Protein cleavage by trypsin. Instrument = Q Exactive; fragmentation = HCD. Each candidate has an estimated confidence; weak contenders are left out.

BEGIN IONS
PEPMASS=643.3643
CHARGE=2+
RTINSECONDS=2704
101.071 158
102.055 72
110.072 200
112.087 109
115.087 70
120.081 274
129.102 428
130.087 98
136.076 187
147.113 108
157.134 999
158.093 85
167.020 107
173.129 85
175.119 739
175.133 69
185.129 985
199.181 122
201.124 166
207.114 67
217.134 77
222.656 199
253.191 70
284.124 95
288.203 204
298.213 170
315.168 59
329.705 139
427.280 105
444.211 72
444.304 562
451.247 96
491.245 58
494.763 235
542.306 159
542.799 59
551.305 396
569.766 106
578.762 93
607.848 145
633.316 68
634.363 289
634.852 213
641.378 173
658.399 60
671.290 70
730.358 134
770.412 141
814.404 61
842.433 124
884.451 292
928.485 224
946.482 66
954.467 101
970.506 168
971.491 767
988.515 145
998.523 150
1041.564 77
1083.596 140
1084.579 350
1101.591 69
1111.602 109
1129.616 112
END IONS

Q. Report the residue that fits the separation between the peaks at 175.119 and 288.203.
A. Peak-to-peak difference 113.084; matches leucine or isoleucine (L/I), residue mass 113.084.

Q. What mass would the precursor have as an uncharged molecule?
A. (m/z − 1.00728) × 2 = 1284.714 Da.

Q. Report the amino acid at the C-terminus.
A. R = arginine.

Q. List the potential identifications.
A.
1) ALLSNEVDRLR [0.99]

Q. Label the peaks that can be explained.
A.
* 102.055 = immonium E
* 112.087 = immonium R-NH3
* 157.134 = a2
* 158.093 = y1-NH3
* 173.129 = int. LS-CO
* 175.119 = y1
* 185.129 = b2
* 201.124 = int. LS
* 288.203 = y2
* 298.213 = b3
* 315.168 = int. LSN
* 329.705 = y5++
* 427.280 = y3-NH3
* 444.211 = int. LSNE
* 444.304 = y3
* 451.247 = y7++
* 494.763 = y8++
* 542.306 = y4-NH3
* 551.305 = y9++
* 607.848 = y10++
* 634.363 = p-H2O++
* 634.852 = p-NH3++
* 641.378 = y5-NH3
* 658.399 = y5
* 770.412 = y6-NH3
* 842.433 = b8
* 884.451 = y7-NH3
* 970.506 = y8-H2O
* 971.491 = y8-NH3
* 988.515 = y8
* 998.523 = b9
* 1083.596 = y9-H2O
* 1084.579 = y9-NH3
* 1101.591 = y9
* 1111.602 = b10